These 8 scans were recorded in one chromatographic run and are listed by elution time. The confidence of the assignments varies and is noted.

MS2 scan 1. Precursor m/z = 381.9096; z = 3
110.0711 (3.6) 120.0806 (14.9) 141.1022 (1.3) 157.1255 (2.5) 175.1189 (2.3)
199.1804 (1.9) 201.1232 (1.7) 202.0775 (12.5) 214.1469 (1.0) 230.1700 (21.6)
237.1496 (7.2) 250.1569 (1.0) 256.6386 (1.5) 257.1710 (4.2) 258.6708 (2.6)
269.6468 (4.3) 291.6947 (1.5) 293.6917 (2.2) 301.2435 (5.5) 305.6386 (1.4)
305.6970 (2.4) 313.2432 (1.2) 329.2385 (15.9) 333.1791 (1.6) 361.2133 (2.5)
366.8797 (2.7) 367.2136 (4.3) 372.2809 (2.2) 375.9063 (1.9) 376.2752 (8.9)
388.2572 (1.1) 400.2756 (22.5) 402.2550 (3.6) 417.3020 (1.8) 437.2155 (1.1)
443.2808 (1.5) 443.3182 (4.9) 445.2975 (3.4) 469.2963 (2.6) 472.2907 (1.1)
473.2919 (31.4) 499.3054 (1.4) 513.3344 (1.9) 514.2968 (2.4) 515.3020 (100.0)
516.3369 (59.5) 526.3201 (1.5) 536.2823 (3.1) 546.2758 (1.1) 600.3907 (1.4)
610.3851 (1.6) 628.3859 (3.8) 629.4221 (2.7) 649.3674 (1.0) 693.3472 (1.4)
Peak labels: 376.2752 is y1 +K[TMT6plex] | 445.2975 is y2 +S[Dehydrated] | 516.3369 is y3 +A | 258.6708 is y3^2+ | 629.4221 is y4 +L | 329.2385 is b1 +[TMT6plex]-V | 400.2756 is b2 +A | 515.3020 is b3 +D | 628.3859 is b4 +L | 214.1469 is y2-18^2+ | 499.3054 is y3-17 | 250.1569 is y3-17^2+ | 301.2435 is a1 | 372.2809 is a2 | 600.3907 is a4 | 375.9063 is precursor-18^3+ | 230.1700 is intact tag
Possible sequences:
* [TMT6plex]-VADLAS[Dehydrated]K[TMT6plex]	0.90
Calculated monoisotopic mass: 1142.7065 Da; Order not shown by the fragments: none

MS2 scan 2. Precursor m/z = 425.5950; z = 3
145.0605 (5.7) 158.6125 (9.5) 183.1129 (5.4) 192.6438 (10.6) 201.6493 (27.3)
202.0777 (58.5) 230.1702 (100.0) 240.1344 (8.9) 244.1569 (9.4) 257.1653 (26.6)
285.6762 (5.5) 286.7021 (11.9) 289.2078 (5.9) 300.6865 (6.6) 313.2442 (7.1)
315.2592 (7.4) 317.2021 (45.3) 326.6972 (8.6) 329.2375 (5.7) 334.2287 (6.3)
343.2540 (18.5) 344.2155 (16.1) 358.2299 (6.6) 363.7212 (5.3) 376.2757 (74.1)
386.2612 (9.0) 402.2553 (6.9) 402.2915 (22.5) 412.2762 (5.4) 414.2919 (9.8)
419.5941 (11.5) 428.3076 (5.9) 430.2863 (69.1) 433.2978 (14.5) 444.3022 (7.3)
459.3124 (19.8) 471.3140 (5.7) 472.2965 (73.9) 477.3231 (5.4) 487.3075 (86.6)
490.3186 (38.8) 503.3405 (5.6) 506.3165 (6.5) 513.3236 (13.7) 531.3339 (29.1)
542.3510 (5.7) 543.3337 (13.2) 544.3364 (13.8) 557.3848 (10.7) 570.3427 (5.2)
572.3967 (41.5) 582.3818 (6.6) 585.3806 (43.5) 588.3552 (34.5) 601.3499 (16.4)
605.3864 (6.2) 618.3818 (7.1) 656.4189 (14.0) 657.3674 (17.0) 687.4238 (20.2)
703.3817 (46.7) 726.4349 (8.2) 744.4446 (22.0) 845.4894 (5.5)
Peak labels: 376.2757 is y1 +K[TMT6plex] | 459.3124 is y2 +T[Dehydrated] | 572.3967 is y3 +I | 286.7021 is y3^2+ | 687.4238 is y4 +D | 344.2155 is y4^2+ | 744.4446 is y5 +G | 845.4894 is y6 +T | 317.2021 is b1 +[TMT6plex]-S | 430.2863 is b2 +I | 531.3339 is b3 +T | 588.3552 is b4 +G | 703.3817 is b5 +D | 726.4349 is y5-18 | 363.7212 is y5-18^2+ | 412.2762 is b2-18 | 513.3236 is b3-18 | 570.3427 is b4-18 | 289.2078 is a1 | 402.2915 is a2 | 503.3405 is a3 | 419.5941 is precursor-18^3+ | 230.1702 is intact tag
Possible sequences:
* [TMT6plex]-SITGDIT[Dehydrated]K[TMT6plex]	0.85
Calculated monoisotopic mass: 1273.7647 Da; Order not shown by the fragments: none

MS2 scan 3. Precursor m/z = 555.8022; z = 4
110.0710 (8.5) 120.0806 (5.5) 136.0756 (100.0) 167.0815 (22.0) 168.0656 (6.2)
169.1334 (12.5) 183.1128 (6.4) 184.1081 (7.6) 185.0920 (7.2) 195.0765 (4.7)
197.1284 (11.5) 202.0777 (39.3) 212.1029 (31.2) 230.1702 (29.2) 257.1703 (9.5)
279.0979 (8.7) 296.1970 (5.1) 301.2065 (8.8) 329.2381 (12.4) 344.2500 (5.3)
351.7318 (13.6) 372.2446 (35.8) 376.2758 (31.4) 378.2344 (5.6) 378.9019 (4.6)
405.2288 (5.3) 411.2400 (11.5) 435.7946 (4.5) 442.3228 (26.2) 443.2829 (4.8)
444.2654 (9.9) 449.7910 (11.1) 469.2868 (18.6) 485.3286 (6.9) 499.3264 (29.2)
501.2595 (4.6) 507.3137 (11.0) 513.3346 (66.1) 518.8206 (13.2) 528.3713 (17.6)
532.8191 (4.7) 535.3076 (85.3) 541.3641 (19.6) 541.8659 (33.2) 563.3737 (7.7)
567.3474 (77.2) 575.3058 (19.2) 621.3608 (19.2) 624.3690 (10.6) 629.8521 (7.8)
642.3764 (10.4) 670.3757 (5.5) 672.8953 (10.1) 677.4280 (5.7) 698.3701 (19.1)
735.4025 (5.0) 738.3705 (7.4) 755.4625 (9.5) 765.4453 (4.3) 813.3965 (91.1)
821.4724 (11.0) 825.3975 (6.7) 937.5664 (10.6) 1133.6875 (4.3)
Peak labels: 376.2758 is y1 +K[TMT6plex] | 513.3346 is y2 +H | 257.1703 is y2^2+ | 642.3764 is y3 +E | 755.4625 is y4 +L | 378.2344 is y4^2+ | 301.2065 is b1 +[TMT6plex]-A | 372.2446 is b2 +A | 535.3076 is b3 +Y | 698.3701 is b4 +Y | 813.3965 is b5 +D | 624.3690 is y3-18 | 344.2500 is a2 | 507.3137 is a3 | 670.3757 is a4 | 169.1334 is internal PV-28 | 184.1081 is internal PN-28 | 197.1284 is internal PV | 212.1029 is internal PN | 279.0979 is internal YD | 110.0710 is imm(H) | 136.0756 is imm(Y) | 230.1702 is intact tag
Possible sequences:
* [TMT6plex]-AAYYDPNPVIMLEHK[TMT6plex] picked at isotope +1	0.80
* [TMT6plex]-AAYYDPN[Deamidated]PVIMLEHK[TMT6plex]	0.15
The 1 Da shift has two readings: isotope or deamidation.

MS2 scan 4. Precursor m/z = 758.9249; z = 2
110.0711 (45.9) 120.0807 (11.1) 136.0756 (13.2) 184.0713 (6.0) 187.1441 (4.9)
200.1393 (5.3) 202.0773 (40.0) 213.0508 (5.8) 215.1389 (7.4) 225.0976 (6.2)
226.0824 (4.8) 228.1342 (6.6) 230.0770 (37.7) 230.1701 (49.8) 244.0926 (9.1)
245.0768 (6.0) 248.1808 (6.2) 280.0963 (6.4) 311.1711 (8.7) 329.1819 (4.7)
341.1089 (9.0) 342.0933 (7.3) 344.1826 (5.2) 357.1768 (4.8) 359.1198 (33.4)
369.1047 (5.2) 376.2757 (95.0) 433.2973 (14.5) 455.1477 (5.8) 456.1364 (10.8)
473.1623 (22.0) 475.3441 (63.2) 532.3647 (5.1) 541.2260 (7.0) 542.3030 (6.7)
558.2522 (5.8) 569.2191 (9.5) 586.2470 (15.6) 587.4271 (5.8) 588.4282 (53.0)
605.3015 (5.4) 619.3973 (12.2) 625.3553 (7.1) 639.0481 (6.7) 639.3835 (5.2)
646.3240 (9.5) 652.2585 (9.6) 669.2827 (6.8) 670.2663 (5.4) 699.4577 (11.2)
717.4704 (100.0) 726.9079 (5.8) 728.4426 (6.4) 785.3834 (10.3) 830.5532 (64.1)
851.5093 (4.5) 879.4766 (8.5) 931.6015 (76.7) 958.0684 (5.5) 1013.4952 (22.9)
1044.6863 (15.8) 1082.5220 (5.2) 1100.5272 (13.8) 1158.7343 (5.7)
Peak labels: 376.2757 is y1 +K[TMT6plex] | 475.3441 is y2 +V | 588.4282 is y3 +L | 717.4704 is y4 +E | 830.5532 is y5 +I | 931.6015 is y6 +T | 1044.6863 is y7 +L | 1158.7343 is y8 +N | 230.0770 is b2 +ND | 359.1198 is b3 +E | 473.1623 is b4 +N | 586.2470 is b5 +L | 699.4577 is y4-18 | 213.0508 is b2-17 | 341.1089 is b3-18 | 342.0933 is b3-17 | 455.1477 is b4-18 | 456.1364 is b4-17 | 569.2191 is b5-17 | 669.2827 is b6-18 | 670.2663 is b6-17 | 558.2522 is a5 | 187.1441 is internal LT-28 | 200.1393 is internal NL-28 | 215.1389 is internal LT | 226.0824 is internal EN-18 | 228.1342 is internal NL | 244.0926 is internal EN | 245.0768 is internal DE | 311.1711 is internal NLT-18 | 329.1819 is internal NLT | 344.1826 is internal TIE | 357.1768 is internal ENL | 230.1701 is intact tag
Possible sequences:
* NDENLTIELVK[TMT6plex]	0.99
Calculated monoisotopic mass: 1515.8347 Da; Order not shown by the fragments: N1-D2

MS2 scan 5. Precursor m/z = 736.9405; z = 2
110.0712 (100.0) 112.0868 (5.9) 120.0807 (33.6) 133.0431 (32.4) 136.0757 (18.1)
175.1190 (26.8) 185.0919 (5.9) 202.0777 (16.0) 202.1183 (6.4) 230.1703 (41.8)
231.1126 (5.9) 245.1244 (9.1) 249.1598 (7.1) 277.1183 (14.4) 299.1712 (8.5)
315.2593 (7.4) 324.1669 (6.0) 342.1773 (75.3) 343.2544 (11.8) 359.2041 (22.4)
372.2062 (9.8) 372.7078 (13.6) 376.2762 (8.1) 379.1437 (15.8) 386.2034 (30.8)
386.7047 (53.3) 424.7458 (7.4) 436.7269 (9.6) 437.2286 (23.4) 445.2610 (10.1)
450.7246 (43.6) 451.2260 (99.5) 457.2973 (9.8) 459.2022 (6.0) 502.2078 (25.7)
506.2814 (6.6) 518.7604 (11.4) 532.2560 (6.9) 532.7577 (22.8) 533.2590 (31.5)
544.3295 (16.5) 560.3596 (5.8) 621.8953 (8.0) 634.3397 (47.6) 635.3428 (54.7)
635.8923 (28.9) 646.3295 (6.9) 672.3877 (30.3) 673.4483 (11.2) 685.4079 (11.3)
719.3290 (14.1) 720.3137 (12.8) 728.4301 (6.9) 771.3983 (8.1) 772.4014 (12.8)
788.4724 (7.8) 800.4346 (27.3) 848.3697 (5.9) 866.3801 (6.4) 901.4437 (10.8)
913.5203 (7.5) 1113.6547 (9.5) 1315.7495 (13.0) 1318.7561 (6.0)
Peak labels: 560.3596 is y3 +K[TMT6plex]PS | 673.4483 is y4 +I | 788.4724 is y5 +D | 343.2544 is b1 +[TMT6plex]-L | 457.2973 is b2 +N | 685.4079 is b4 +ID | 800.4346 is b5 +D | 913.5203 is b6 +I | 635.8923 is b7^2+ +K[TMT6plex] | 185.0919 is y2-18 | 315.2593 is a1 | 728.4301 is precursor-17^2+ | 230.1703 is intact tag
Possible sequences:
* [TMT6plex]-LNIDDIK[TMT6plex]PS	0.85
Calculated monoisotopic mass: 1471.8652 Da; Order not shown by the fragments: I3-D4, P8-S9

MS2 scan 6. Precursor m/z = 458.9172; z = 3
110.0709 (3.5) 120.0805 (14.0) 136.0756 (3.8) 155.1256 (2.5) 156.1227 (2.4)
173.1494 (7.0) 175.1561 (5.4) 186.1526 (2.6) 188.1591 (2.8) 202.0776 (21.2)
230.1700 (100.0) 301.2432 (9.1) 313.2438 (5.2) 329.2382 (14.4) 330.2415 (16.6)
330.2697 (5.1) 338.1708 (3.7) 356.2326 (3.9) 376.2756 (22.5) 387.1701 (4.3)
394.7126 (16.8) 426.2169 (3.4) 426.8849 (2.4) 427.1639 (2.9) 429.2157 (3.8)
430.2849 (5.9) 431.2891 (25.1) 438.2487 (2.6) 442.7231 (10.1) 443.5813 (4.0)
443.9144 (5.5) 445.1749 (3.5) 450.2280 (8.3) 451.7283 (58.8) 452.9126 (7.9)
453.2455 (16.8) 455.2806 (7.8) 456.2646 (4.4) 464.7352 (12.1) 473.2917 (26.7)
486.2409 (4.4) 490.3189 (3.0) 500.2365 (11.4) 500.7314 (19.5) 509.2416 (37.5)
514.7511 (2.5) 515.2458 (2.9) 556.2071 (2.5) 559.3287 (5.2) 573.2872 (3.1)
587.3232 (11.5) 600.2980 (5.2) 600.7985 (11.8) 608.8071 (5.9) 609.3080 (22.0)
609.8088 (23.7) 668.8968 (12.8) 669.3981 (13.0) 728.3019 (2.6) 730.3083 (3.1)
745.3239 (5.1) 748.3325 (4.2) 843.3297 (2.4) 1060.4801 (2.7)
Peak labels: none
Possible sequences: no confident match

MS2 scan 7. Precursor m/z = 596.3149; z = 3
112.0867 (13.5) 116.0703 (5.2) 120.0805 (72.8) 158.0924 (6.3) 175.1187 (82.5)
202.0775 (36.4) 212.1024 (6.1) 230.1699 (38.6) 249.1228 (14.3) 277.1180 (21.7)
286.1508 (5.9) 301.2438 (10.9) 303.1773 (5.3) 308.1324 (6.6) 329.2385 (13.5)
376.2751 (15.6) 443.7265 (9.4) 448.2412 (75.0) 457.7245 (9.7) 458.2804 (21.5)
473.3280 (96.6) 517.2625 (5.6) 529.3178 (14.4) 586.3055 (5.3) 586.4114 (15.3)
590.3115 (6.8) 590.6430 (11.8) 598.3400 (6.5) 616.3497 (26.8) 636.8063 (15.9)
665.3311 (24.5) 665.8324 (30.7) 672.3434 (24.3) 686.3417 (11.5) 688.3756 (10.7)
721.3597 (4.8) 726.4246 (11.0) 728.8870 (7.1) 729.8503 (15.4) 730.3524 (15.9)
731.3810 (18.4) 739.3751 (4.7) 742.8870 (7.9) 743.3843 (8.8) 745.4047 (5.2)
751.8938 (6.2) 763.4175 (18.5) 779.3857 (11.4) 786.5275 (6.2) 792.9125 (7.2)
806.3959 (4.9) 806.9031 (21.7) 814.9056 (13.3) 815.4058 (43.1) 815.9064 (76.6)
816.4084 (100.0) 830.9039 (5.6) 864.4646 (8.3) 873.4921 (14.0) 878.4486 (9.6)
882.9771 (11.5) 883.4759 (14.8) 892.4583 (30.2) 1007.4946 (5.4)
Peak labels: 175.1187 is y1 +R | 303.1773 is y2 +Q | 726.4246 is y6 | 873.4921 is y7 +F | 665.3311 is y11^2+ | 729.8503 is y12^2+ +E | 329.2385 is b1 +[TMT6plex]-V | 458.2804 is b2 +E | 529.3178 is b3 +A | 616.3497 is b4 +S | 763.4175 is b5 +F | 158.0924 is y1-17 | 286.1508 is y2-17 | 1007.4946 is y8-17 | 598.3400 is b4-18 | 745.4047 is b5-18 | 301.2438 is a1 | 590.3115 is precursor-18^3+ | 590.6430 is precursor-17^3+ | 112.0867 is imm(R-17) | 120.0805 is imm(F) | 230.1699 is intact tag | 665.8324 is y11^2+ 13C | 730.3524 is y12^2+ 13C
Possible sequences:
* [TMT6plex]-VEASFEFPNVIQR + a sodium ion in place of a proton (+21.982 Da) (site open)	0.90

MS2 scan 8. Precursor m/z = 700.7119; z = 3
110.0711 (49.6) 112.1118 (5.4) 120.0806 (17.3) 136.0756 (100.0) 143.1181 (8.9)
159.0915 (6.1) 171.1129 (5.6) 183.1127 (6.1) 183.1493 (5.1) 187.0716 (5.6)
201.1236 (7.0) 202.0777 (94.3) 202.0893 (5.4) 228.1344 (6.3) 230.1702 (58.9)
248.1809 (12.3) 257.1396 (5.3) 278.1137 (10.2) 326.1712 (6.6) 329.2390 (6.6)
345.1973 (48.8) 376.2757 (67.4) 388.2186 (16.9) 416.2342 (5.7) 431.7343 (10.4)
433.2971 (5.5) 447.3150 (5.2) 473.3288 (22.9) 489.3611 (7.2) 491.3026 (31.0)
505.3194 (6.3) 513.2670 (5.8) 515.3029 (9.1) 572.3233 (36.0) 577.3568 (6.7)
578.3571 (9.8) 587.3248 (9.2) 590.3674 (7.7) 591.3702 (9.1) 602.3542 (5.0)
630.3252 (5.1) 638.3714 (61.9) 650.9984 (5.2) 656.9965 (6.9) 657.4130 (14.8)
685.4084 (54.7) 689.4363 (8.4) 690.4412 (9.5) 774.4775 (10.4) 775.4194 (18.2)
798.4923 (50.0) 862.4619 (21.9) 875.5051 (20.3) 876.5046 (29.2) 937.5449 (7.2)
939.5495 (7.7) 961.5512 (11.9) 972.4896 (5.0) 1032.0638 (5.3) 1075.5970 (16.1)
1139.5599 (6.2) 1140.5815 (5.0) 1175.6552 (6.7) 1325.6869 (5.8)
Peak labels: 376.2757 is y1 +K[TMT6plex] | 491.3026 is y2 +D | 638.3714 is y3 +F | 388.2186 is y4^2+ +H | 862.4619 is y5 +S | 431.7343 is y5^2+ | 513.2670 is y6^2+ +Y | 1139.5599 is y7 +N | 345.1973 is b1 +[TMT6plex]-N[Deamidated] | 416.2342 is b2 +A | 515.3029 is b3 +V | 572.3233 is b4 +G | 685.4084 is b5 +I | 798.4923 is b6 +I | 961.5512 is b7 +Y | 1075.5970 is b8 +N | 1325.6869 is b10 +YS | 657.4130 is a5 | 143.1181 is internal AV-28 | 171.1129 is internal AV | 228.1344 is internal AVG | 278.1137 is internal YN | 110.0711 is imm(H) | 120.0806 is imm(F) | 136.0756 is imm(Y) | 230.1702 is intact tag
Possible sequences:
* [TMT6plex]-N[Deamidated]AVGIIYNYSHFDK[TMT6plex]	0.99
Calculated monoisotopic mass: 2099.1093 Da; Order not shown by the fragments: none

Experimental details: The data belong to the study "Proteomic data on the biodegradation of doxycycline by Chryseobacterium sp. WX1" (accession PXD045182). The sample under study is from Chryseobacterium sp. P567. The digesting enzyme was trypsin. Instrument used: Orbitrap Exploris 480. Fragmentation used: HCD.